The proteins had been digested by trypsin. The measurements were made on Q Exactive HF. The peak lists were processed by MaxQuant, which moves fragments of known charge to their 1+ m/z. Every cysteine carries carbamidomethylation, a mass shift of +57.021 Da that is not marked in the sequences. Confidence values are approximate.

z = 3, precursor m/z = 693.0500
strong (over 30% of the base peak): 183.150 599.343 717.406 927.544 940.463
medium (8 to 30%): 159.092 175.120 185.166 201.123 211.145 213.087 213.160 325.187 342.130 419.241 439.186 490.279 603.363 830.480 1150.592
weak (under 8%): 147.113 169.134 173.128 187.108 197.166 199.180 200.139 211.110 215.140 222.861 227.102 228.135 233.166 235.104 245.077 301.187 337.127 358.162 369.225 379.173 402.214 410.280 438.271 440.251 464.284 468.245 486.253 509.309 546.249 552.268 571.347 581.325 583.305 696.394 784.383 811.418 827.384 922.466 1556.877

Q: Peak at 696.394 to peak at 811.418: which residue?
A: A difference of 115.024 is observed; it matches aspartate (D), residue mass 115.027.

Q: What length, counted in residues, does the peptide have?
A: 18 residues in total.

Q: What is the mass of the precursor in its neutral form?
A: Result 2076.128 Da; calc: (m/z − 1.00728) × 3.

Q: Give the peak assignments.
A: y1 at 175.12; y3 at 419.24; y4 at 490.28; y5 at 603.36; y6 at 717.41; y8 at 927.54; b4 at 486.25; b5 at 599.34; b6 at 696.39; b7 at 811.42; b8 at 940.46; b10 at 1150.59; y3-NH3 at 402.21; b4-H2O at 468.25; b5-H2O at 581.33; a5 at 571.35; int IP-CO at 183.15; int LN-CO at 200.14; int IP at 211.15; int PD at 213.09; int EP at 227.10; int LN at 228.14; int ED at 245.08; int PLN at 325.19; int PDE at 342.13; int IED at 358.16; int IPLN at 438.27; int PDEP at 439.19; int PLNLA at 509.31; int PDEPI at 552.27

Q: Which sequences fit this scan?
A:
1. KIEDIPDEPIPLNLAPFR, 99%

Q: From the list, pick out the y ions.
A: y1, y3, y4, y5, y6 and y8.

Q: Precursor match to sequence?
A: The theoretical value, m/z 693.0491, yields a relative error of +1.3 ppm.

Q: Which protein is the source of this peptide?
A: Glycylpeptide N-tetradecanoyltransferase (SMACR_07452, A0A8S8ZCQ8), residues 187 to 204.